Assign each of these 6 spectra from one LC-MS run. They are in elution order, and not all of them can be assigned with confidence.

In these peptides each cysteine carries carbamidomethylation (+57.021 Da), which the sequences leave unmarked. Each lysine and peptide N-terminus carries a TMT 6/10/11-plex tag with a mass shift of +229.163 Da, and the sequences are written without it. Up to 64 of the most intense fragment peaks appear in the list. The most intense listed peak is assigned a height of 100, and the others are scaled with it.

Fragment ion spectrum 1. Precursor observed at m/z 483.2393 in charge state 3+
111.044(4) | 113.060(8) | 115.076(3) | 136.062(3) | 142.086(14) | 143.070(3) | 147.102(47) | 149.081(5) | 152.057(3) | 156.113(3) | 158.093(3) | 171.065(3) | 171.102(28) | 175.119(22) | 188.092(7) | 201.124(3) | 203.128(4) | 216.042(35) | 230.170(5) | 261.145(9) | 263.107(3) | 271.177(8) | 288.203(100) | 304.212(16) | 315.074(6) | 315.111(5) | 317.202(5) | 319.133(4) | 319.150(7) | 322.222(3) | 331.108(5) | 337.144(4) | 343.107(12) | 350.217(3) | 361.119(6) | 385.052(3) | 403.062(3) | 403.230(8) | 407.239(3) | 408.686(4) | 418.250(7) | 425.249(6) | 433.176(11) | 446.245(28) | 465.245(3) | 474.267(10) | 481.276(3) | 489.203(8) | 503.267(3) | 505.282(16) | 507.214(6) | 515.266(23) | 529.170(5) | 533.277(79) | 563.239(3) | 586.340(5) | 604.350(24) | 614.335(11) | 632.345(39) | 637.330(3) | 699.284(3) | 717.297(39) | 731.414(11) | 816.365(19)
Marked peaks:
158.093  y1-17
175.119  y1
216.042  immonium Y(ph)
230.170  tag ion
271.177  y2-17
288.203  y2
315.074  int Y[Phospho]A
315.111  int VY[Phospho]-28
317.202  b1
343.107  int VY[Phospho]
403.230  y3
408.686  y6^2
418.250  a2
446.245  b2
474.267  y4
505.282  a3
515.266  b3-18
529.170  int VY[Phospho]AD
533.277  b3
604.350  a4
614.335  b4-18
632.345  b4
699.284  y5-18
717.297  y5
731.414  b5
816.365  y6
Best hit: SESVVY[Phospho]ADIR
Assignment confidence: confident, 99%
Formula: C57[13C]4H100N14[15N]O23P
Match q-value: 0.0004
Protein's organism: Homo sapiens

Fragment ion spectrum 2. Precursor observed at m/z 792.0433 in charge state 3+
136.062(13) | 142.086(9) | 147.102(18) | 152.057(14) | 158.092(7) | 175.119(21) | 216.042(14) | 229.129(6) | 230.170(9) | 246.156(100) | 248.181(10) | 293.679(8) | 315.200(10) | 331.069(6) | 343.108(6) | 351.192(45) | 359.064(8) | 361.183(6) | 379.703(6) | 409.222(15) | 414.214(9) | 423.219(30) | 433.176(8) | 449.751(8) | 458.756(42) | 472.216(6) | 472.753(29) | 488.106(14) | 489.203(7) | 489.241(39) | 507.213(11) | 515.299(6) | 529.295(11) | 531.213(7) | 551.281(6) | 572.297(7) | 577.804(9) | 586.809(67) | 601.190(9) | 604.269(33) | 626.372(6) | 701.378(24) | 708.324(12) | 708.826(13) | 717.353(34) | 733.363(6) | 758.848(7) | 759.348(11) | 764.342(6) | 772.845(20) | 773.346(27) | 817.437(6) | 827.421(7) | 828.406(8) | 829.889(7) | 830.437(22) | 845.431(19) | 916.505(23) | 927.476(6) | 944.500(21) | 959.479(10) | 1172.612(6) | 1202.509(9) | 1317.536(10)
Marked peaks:
158.092  y1-17
175.119  y1
216.042  immonium Y(ph)
229.129  y2-17
230.170  tag ion
246.156  y2
293.679  b3^2
331.069  int DY[Phospho]-28
351.192  b4^2
359.064  int DY[Phospho]
361.183  y3
379.703  b5^2
414.214  b6-18^2
423.219  b6^2
472.216  y4-17
472.753  b7^2
488.106  int DY[Phospho]E
489.241  y4
529.295  b8^2
577.804  b9-18^2
586.809  b9^2
601.190  int IDY[Phospho]E
604.269  y5
701.378  b4
708.324  b10^2
708.826  b10^2 isotope
717.353  y6
772.845  b11^2
773.346  b11^2 isotope
817.437  a6
827.421  b6-18
828.406  b6-17
830.437  y7
845.431  b6
916.505  a7
927.476  b7-17
944.500  b7
959.479  y8
1172.612  b9
1202.509  y9
1317.536  y10
Best hit: RAEDGSVIDY[Phospho]ELIDQDAR
Assignment confidence: confident, 99%
Formula: C94[13C]4H158N26[15N]O39P
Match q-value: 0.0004
Protein's organism: Homo sapiens

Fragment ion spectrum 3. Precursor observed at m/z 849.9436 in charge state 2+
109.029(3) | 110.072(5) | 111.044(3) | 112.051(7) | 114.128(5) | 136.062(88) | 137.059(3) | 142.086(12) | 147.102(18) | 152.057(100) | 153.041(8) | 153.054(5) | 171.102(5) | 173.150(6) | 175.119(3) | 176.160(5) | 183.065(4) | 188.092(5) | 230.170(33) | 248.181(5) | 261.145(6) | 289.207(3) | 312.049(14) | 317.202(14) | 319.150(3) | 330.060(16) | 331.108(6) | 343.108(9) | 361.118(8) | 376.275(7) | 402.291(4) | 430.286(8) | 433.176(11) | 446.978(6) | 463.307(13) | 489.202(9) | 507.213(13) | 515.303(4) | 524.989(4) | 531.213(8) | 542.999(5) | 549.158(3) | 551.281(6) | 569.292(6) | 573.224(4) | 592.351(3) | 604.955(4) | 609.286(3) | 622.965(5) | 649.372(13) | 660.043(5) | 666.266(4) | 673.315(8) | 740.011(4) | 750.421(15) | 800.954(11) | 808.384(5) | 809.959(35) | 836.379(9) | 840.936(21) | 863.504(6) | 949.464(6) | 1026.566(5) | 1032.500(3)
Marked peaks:
230.170  tag ion
289.207  a1
317.202  b1
376.275  y1
402.291  a2
430.286  b2
463.307  y2
592.351  y3
649.372  y4
673.315  b3
750.421  y5
800.954  precursor-98^2
808.384  a4
836.379  b4
840.936  precursor-18^2
863.504  y6
949.464  b5
1026.566  y7
1032.500  b6-18
Best hit: SIY[Phospho]YITGESK
Assignment confidence: confident, 99%
Formula: C69[13C]8H122N13[15N]2O25P
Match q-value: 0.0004

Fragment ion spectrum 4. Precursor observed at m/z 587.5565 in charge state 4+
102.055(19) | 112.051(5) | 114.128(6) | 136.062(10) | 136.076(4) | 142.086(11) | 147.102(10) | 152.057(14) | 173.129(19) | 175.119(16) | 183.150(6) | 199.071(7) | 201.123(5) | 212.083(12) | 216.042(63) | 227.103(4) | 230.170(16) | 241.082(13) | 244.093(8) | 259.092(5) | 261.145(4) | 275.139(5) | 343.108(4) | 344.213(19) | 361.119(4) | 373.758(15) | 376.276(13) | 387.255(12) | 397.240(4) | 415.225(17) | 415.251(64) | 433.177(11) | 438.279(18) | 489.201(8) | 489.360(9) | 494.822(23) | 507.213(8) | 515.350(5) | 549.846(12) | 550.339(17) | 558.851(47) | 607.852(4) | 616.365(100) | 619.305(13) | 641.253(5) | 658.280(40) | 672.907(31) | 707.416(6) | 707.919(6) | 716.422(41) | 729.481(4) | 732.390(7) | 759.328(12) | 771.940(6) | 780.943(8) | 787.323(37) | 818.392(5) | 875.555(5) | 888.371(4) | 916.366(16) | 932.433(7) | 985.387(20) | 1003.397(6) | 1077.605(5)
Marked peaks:
102.055  immonium E
136.076  immonium Y
173.129  int SL-28
175.119  y1
201.123  int SL
216.042  immonium Y(ph)
230.170  tag ion
241.082  int EE-18
244.093  int DQ
259.092  int EE
344.213  b1
373.758  y4^2
387.255  a2
397.240  b2-18
415.251  b2
438.279  y5^2
494.822  y6^2
515.350  y2-17
549.846  y7-18^2
550.339  y7-17^2
558.851  y7^2
607.852  y8-17^2
616.365  y8^2
641.253  b3-17
658.280  b3
672.907  y9^2
707.416  y10-18^2
707.919  y10-18^2 isotope
716.422  y10^2
729.481  y4-17
759.328  a4
771.940  y11-18^2
780.943  y11^2
787.323  b4
875.555  y5
888.371  a5
916.366  b5
985.387  b6-18
1003.397  b6
Best hit: NAY[Phospho]EESLDQLETLKR
Assignment confidence: confident, 99%
Formula: C93[13C]8H166N23[15N]2O36P
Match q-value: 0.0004

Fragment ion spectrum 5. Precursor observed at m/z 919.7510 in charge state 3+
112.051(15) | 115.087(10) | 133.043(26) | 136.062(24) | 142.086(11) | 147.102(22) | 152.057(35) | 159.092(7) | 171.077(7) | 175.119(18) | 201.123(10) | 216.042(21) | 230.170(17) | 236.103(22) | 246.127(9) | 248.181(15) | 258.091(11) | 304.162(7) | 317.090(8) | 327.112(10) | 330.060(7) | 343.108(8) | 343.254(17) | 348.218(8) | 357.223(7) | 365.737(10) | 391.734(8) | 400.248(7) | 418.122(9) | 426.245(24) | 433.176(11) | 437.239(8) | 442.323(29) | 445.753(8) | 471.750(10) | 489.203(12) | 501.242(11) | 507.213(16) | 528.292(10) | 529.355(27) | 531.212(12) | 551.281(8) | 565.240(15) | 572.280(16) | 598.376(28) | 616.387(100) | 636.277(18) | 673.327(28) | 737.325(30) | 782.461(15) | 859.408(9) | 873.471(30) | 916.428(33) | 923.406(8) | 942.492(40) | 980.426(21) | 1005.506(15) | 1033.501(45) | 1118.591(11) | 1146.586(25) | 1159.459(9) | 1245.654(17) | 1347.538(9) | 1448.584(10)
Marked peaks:
133.043  immonium C(cam)
159.092  immonium W
175.119  y1
216.042  immonium Y(ph)
230.170  tag ion
304.162  y2
343.254  b1
418.122  int PCC
442.323  b2
501.242  y4-64
529.355  b3
565.240  y4
572.280  y5-64
598.376  b4-18
616.387  b4
636.277  y5
673.327  y6-64
737.325  y6
859.408  y7-64
873.471  b6
916.428  y8-64
923.406  y7
980.426  y8
1005.506  a7
1033.501  b7
1118.591  a8
1146.586  b8
1159.459  y9-64
1245.654  b9
1347.538  y11-64
1448.584  y12-64
Best hit: LVSSPCCIVTSTY[Phospho]GWTANM[Oxidation]ER
Assignment confidence: tentative, 55%
Other contenders: LVSSPCCIVTS[Phospho]TYGWTANM[Oxidation]ER (doubtful, 25%); LVSSPCCIVTST[Phospho]YGWTANM[Oxidation]ER (doubtful, 15%); LVSSPCCIVT[Phospho]STYGWTANM[Oxidation]ER (doubtful, 5%)
Protein's organism: Homo sapiens

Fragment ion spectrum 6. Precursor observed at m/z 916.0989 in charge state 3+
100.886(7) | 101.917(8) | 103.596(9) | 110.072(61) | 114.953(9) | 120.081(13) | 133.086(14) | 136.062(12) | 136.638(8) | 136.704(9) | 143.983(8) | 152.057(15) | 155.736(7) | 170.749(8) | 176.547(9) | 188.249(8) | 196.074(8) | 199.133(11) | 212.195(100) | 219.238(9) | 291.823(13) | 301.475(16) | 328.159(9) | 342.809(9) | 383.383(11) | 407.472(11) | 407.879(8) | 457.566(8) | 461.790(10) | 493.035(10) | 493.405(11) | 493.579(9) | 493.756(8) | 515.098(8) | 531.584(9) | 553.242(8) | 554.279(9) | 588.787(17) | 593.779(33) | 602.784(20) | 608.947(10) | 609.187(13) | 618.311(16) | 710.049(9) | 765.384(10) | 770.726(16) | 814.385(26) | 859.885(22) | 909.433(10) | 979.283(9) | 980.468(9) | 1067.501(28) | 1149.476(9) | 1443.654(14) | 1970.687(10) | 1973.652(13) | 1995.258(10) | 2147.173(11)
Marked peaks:
110.072  immonium H
120.081  immonium F
553.242  int PY[Phospho]LV
593.779  b9-18^2
602.784  b9^2
618.311  b3
765.384  b4
814.385  y6
859.885  b14^2
909.433  b6
980.468  b7
1067.501  b8
1443.654  y12
Best hit: LCDFGSASHVADNDITPY[Phospho]LVSR
Assignment confidence: fairly confident, 90%
Formula: C113[13C]4H182N30[15N]O41PS
Protein's organism: Homo sapiens

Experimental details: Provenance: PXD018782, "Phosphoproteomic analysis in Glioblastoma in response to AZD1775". The sample material stems from Homo sapiens. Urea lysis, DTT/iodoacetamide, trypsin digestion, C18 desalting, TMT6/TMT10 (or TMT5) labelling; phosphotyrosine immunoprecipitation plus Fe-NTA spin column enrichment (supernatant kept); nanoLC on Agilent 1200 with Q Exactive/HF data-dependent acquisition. Protease used: trypsin. The fragmentation method was HCD.